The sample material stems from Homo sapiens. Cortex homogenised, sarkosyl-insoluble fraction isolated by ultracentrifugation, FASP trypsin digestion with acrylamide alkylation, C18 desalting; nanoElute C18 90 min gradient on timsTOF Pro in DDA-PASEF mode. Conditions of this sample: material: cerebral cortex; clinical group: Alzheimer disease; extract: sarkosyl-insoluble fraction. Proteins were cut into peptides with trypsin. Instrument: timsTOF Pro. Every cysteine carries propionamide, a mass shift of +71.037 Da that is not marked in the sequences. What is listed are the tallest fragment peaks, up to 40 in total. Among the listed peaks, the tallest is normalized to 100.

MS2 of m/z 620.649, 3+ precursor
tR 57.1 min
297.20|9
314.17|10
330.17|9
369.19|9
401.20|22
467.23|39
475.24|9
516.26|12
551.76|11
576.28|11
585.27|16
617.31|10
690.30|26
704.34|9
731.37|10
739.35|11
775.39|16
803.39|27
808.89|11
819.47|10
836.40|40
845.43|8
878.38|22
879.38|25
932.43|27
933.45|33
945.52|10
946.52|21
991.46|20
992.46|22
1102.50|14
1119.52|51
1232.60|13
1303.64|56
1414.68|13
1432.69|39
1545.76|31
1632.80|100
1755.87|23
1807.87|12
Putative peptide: NLSLEAIQLCDRDGNK [almost certain]
Chemical formula: C76H130N24O28S; Calculated mass: 1858.9207 Da; Bond coverage: 9 of 15; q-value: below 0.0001; Organism: Homo sapiens; Observed mass: 1858.925 Da; Stretches of unproven order: N1-L2, D11-K16
Fragment annotation:
314.17	LEA internal
401.20	SLEA internal
551.76	y9-NH3 2+
704.34	y6
878.38	y7
879.38	y7 iso1
991.46	y8
992.46	y8 iso1
1102.50	y9-NH3
1119.52	y9
1232.60	y10
1303.64	y11
1414.68	y12-H2O
1432.69	y12
1545.76	y13
1632.80	y14